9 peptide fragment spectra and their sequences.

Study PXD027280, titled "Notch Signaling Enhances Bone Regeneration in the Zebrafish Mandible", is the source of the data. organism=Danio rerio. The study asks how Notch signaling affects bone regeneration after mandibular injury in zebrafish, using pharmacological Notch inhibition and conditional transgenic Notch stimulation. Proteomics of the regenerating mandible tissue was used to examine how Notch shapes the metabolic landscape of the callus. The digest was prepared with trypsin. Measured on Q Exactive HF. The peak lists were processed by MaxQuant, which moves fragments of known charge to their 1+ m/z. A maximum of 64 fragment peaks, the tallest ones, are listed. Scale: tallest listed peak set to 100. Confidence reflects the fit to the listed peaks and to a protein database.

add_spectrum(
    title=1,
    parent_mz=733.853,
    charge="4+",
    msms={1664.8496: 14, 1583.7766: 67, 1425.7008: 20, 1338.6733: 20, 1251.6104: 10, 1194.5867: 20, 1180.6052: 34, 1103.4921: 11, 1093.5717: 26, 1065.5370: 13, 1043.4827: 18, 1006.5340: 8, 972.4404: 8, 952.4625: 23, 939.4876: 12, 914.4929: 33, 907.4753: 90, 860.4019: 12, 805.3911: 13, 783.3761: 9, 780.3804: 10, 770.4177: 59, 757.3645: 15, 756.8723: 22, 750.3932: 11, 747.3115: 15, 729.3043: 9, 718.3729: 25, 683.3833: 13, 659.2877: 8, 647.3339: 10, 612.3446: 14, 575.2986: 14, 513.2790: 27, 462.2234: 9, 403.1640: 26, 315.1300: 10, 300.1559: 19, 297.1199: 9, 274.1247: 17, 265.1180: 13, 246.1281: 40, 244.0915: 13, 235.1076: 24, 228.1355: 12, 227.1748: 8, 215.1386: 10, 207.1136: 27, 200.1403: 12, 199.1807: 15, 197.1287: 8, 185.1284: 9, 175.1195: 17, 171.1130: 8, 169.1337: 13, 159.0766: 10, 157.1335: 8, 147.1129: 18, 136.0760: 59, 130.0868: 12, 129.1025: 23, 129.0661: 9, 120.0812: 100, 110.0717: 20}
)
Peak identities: immonium H (110.0717); immonium F (120.0812); internal AG (129.0661); internal AL-CO (157.1335); internal SA (159.0766); internal VA (171.1130); y1 (175.1195); internal AL (185.1284); internal AGD (244.0915); internal ALD (300.1559); y5 (513.2790); y6 (612.3446); y7 (683.3833); b8-H2O (729.3043); b8 (747.3115); y16^2+ (756.8723); y8 (770.4177); y17-H2O^2+ (783.3761); b9 (860.4019); y9 (907.4753); y10 (1006.5340); y11 (1093.5717); b12 (1103.4921); y12 (1180.6052); y14 (1338.6733); y15 (1425.7008); y17 (1583.7766); y18-H2O (1664.8496)
Sequences that fit:
1. SSDSALDALAGDFVASSSASSVHSAVSGPPR	almost certain, 99%
Mods: none
Molecular formula: C122H194N36O48
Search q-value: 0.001
Neutral mass: 2931.383 Da

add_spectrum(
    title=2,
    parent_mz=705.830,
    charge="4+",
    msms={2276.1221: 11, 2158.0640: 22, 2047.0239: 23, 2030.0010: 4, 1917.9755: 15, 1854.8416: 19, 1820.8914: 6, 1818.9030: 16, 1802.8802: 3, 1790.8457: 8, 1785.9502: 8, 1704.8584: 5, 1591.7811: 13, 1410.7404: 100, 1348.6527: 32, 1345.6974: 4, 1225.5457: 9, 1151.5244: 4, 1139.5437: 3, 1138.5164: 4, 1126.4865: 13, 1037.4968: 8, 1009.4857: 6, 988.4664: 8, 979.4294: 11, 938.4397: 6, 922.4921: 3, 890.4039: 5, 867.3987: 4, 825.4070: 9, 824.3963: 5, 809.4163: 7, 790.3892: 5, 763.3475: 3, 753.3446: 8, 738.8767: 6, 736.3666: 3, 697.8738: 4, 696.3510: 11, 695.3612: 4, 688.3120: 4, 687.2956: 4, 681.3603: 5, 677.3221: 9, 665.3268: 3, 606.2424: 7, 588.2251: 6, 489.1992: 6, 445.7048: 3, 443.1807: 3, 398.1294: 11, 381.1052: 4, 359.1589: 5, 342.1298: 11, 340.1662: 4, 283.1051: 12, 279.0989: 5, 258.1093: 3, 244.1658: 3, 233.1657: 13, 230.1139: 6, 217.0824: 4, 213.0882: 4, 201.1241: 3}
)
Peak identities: b3-H2O (283.1051); internal ETQ (359.1589); b4-H2O (398.1294); y7^2+ (445.7048); y12^2+ (738.8767); y6 (753.3446); y7 (890.4039); y9 (1138.5164); y11 (1348.6527); y13 (1591.7811); y14 (1704.8584); y15 (1818.9030); y16 (1917.9755); y17-NH3 (2030.0010); y17 (2047.0239); y18-NH3 (2158.0640); y19 (2276.1221)
Sequences that fit:
1. EGNDETQEVNLDKPITFHDEQFSK	highly likely, 90%
Mods: none
Molecular formula: C121H182N32O46
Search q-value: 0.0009
Neutral mass: 2819.291 Da

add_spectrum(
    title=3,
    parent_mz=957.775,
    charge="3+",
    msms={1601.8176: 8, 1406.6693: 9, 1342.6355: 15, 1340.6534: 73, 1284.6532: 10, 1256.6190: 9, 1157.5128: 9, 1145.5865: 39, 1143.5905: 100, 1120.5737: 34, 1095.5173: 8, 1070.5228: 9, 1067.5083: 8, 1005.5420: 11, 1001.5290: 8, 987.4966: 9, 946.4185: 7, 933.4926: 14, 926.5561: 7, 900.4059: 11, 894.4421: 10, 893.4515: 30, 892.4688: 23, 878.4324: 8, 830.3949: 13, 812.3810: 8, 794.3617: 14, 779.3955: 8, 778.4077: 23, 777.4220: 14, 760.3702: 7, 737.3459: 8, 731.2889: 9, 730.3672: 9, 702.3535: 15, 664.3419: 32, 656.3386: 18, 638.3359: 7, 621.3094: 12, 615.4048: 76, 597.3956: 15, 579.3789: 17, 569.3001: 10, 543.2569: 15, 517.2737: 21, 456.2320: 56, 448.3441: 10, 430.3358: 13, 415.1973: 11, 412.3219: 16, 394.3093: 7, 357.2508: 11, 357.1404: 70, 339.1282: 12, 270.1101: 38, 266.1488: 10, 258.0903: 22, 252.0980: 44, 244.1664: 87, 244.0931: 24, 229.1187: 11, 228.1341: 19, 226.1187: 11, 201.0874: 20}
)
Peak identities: b2 (201.0874); y2 (244.1664); b3-H2O (270.1101); b4-H2O (357.1404); y3 (357.2508); y4 (517.2737); internal PC(+57.02)VVIS (656.3386); y5 (664.3419); b7 (731.2889); y6 (777.4220); y7 (892.4688); y8 (1005.5420); y9 (1120.5737); y11 (1340.6534)
Sequences that fit:
1. (+42.01)-ASSSPC(+57.02)VVISDEEQGYDLDLFC(+57.02)IPK	highly likely, 90%
Mods: acetylation on the N-terminus, carbamidomethylation on C6 and carbamidomethylation on C22
Molecular formula: C124H191N29O45S2
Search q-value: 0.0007
Neutral mass: 2870.303 Da

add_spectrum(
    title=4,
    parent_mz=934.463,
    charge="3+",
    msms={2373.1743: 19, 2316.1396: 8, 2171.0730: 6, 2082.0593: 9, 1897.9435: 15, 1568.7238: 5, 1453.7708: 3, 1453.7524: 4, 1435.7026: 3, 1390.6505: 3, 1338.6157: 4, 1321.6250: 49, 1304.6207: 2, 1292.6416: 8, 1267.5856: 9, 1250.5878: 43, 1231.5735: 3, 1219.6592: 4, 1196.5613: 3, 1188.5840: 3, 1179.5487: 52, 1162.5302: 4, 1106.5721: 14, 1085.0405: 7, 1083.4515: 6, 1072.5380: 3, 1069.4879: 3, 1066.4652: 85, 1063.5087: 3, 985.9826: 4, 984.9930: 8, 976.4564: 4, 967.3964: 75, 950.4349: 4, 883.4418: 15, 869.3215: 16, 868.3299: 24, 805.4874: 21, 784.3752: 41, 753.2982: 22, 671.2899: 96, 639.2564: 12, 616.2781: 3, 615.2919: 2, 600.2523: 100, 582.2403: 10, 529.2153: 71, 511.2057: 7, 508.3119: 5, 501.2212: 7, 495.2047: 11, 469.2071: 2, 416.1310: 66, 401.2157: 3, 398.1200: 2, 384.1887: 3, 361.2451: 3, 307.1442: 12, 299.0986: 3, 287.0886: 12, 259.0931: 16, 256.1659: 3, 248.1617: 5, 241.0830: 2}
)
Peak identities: y2 (248.1617); b4-NH3 (299.0986); y3 (361.2451); b6-NH3 (469.2071); y4 (508.3119); b7-H2O (615.2919); b7-NH3 (616.2781); y7 (805.4874); y16-H2O^2+ (883.4418); y19-NH3^2+ (976.4564); y19^2+ (984.9930); y21^2+ (1085.0405); y10 (1106.5721); y11 (1219.6592); y13 (1453.7708); y18 (1897.9435); y20 (2082.0593); y22 (2316.1396); y23 (2373.1743)
Sequences that fit:
1. GNSGLGFSIAGGTDNPHIGEDPSIFITK	highly likely, 90%
Mods: none
Molecular formula: C123H189N33O42
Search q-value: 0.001
Neutral mass: 2800.367 Da

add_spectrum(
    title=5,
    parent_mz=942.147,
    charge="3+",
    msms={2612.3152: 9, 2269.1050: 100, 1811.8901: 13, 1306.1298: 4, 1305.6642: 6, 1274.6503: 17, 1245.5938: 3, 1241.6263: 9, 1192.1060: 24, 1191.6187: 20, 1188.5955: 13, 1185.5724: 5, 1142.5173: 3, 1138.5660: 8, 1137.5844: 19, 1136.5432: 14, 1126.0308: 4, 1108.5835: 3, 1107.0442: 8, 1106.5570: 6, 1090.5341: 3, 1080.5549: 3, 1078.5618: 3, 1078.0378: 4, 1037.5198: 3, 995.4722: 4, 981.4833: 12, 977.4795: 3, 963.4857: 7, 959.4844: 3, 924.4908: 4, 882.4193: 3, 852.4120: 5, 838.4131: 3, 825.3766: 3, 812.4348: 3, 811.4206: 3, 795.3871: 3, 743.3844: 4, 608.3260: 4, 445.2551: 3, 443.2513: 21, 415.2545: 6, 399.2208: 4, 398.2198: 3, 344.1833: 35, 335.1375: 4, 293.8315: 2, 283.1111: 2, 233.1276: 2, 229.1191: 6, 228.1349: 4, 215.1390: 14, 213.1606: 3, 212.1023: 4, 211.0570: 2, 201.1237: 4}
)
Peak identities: internal EV-CO (201.1237); internal VI (213.1606); b2 (215.1390); internal IGG (228.1349); internal EV (229.1191); b3 (344.1833); a4 (415.2545); b4 (443.2513); y4 (445.2551); y5 (608.3260); y8-H2O (963.4857); y8 (981.4833); y19^2+ (1078.0378); y9 (1080.5549); y20^2+ (1106.5570); y21-H2O^2+ (1126.0308); y10 (1137.5844); y22^2+ (1191.6187); y11 (1274.6503); y24^2+ (1305.6642); y16 (1811.8901); y21 (2269.1050)
Sequences that fit:
1. TIEVIGGTELHDATIHGVEMLYAAQR	almost certain, 99%
Mods: none
Molecular formula: C123H198N34O40S
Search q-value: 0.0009
Neutral mass: 2823.419 Da

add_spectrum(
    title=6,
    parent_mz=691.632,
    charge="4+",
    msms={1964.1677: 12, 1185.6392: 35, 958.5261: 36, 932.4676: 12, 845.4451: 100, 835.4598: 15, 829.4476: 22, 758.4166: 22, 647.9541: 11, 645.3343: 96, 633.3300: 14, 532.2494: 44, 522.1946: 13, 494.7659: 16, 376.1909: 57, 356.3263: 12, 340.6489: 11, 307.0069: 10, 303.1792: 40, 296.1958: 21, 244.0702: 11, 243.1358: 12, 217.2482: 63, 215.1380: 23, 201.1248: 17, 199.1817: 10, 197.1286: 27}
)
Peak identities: b2 (197.1286); internal LS (201.1248); internal PVV (296.1958); y2 (303.1792); y4 (532.2494); y5 (645.3343); y6 (758.4166); y7 (845.4451); y8 (958.5261); y11 (1185.6392)
Sequences that fit:
1. VPIPWVSGTSASTPVVGGILSLINDQR	highly likely, 90%
Mods: none
Molecular formula: C124H203N33O38
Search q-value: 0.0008
Neutral mass: 2762.499 Da

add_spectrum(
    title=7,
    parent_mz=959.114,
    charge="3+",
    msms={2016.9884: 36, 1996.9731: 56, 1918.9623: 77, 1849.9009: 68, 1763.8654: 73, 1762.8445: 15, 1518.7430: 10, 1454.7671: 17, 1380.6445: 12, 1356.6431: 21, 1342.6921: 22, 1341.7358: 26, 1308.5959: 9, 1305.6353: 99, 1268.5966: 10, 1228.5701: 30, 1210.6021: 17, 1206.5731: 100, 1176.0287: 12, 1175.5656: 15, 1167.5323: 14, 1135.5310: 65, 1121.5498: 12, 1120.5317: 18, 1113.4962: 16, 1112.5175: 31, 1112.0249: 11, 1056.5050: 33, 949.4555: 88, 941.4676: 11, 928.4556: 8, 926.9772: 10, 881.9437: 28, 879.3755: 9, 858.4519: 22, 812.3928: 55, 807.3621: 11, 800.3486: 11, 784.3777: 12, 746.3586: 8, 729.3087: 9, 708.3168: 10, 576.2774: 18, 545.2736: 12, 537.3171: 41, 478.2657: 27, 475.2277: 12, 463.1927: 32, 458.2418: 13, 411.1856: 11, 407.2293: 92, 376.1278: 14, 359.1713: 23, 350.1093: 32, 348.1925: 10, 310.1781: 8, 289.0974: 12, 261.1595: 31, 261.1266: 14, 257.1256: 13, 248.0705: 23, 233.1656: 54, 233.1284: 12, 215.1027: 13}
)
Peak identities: a2 (233.1656); internal SC(+57.02) (248.0705); internal QQ (257.1256); b2 (261.1595); internal C(+57.02)Q (289.0974); y2 (310.1781); b3 (348.1925); internal PFN (359.1713); internal SC(+57.02)Q (376.1278); y3 (407.2293); internal PFNV (458.2418); y8^2+ (475.2277); y4 (478.2657); y7 (812.3928); b7 (879.3755); y15^2+ (881.9437); y8 (949.4555); y18^2+ (1056.5050); y19-NH3^2+ (1112.0249); y19^2+ (1120.5317); y9 (1135.5310); y20-H2O^2+ (1175.5656); y10 (1206.5731); y11 (1305.6353); y13 (1518.7430); y16 (1849.9009); y17 (1996.9731)
Sequences that fit:
1. LFSC(+57.02)QQDFSPFNVVAWHGNYAPYK	almost certain, 99%
Mods: carbamidomethylation on C4
Molecular formula: C135H183N33O36S
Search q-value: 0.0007
Neutral mass: 2874.320 Da

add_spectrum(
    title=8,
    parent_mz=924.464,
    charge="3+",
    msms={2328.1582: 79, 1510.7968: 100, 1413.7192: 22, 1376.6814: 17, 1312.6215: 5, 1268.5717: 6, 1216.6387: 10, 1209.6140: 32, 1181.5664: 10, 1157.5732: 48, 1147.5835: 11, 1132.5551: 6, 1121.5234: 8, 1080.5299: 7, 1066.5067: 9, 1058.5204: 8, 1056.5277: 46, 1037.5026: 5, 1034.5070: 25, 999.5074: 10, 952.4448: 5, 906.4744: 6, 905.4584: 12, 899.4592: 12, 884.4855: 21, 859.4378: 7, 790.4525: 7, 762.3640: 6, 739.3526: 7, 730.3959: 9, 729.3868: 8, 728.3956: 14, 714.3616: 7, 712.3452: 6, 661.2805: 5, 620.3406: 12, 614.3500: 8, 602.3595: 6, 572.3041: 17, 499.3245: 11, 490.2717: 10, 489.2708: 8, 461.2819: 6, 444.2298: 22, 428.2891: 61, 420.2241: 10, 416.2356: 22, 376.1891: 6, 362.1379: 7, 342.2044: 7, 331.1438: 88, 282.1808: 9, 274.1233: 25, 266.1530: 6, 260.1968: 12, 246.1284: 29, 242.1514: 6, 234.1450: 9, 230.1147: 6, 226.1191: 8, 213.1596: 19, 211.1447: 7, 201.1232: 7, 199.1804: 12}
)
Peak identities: y2 (234.1450); a2 (246.1284); b2 (274.1233); b3 (331.1438); a4 (416.2356); y3 (420.2241); b4 (444.2298); y5 (620.3406); y13-H2O^2+ (729.3868); b7-NH3 (739.3526); y7 (790.4525); y8 (905.4584); y18-H2O^2+ (999.5074); y9 (1034.5070); y10 (1147.5835); y12 (1376.6814); y21 (2328.1582)
Sequences that fit:
1. C(+57.02)LGIPNTAHFANVTQIEDAVSLWSK	highly likely, 90%
Mods: carbamidomethylation on C1
Molecular formula: C123H191N33O38S
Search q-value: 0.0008
Neutral mass: 2770.370 Da

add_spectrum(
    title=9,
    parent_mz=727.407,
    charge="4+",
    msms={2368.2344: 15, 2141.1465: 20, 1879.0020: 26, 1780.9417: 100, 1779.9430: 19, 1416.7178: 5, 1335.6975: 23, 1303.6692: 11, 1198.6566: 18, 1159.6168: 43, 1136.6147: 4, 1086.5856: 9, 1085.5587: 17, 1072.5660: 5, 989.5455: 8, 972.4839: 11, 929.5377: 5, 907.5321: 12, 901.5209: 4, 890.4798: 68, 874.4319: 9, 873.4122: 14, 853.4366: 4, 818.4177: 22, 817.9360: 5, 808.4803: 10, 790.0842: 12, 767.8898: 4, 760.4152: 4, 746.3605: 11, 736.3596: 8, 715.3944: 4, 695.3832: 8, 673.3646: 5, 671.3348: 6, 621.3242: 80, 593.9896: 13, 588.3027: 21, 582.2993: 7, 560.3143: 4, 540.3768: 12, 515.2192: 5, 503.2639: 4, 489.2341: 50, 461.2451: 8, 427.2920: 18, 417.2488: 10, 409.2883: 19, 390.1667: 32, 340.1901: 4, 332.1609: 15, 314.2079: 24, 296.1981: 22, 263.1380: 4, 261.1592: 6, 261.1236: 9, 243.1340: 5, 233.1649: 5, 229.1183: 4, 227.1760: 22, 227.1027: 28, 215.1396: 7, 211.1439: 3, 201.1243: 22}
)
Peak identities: internal IS (201.1243); internal LP (211.1439); internal PE (227.1027); b2 (227.1760); internal PY (261.1236); internal YV (263.1380); b3-H2O (296.1981); b3 (314.2079); internal PYA (332.1609); internal LPE (340.1901); internal PEY (390.1667); b4-H2O (409.2883); b4 (427.2920); internal PEYV (489.2341); b5 (540.3768); internal PEYVV (588.3027); y15^3+ (593.9896); y5 (621.3242); y6 (736.3596); y13^2+ (760.4152); y7 (873.4122); y15^2+ (890.4798); b8 (929.5377); y8 (972.4839); y17^2+ (989.5455); y9 (1085.5587); y10 (1198.6566); y11 (1335.6975); y15 (1779.9430); y16 (1879.0020); y18 (2141.1465)
Sequences that fit:
1. LISLLPEYVVPYAIHLLVHDPDYVK	almost certain, 99%
Mods: none
Molecular formula: C141H216N30O36
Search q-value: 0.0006
Neutral mass: 2905.599 Da